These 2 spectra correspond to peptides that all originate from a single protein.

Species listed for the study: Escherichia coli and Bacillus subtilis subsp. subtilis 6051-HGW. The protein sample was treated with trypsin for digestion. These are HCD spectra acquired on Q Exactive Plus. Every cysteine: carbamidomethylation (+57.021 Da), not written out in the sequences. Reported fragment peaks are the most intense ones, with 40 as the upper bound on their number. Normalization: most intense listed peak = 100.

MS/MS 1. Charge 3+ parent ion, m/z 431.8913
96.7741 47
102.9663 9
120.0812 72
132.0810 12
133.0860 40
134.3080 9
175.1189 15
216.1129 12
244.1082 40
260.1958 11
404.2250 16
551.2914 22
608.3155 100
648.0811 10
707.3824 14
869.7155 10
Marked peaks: [(175.1189, "y1 +R"), (404.2250, "y3 +QT"), (551.2914, "y4 +F"), (608.3155, "y5 +G"), (707.3824, "y6 +V"), (244.1082, "b2 +GW"), (216.1129, "a2"), (120.0812, "imm(F)")]
Top candidate: GWETIVGFQTR, 0.99

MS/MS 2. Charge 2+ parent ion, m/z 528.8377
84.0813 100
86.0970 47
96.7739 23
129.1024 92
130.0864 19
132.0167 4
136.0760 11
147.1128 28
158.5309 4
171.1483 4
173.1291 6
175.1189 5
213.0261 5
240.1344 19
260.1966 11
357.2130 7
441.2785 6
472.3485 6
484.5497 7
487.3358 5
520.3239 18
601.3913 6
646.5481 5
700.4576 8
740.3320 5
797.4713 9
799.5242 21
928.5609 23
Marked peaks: [(147.1128, "y1 +K"), (260.1966, "y2 +I"), (472.3485, "y4 +VL"), (601.3913, "y5 +E"), (700.4576, "y6 +V"), (799.5242, "y7 +V"), (928.5609, "y8 +E"), (357.2130, "b3 +KEV"), (797.4713, "b7"), (129.1024, "y1-H2O"), (130.0864, "y1-NH3"), (240.1344, "b2-H2O"), (520.3239, "precursor-NH3 2+"), (84.0813, "imm(K-NH3)"), (86.0970, "imm(L/I)")]
Top candidate: KEVVEVLIK, 0.99

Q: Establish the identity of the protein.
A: Sulfate adenylyltransferase (sat, O34764, Bacillus subtilis).

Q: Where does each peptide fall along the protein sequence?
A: GWETIVGFQTR (177-187), KEVVEVLIK (363-371).

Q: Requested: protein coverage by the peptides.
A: They cover 5% of the protein, 20 of its 382 residues.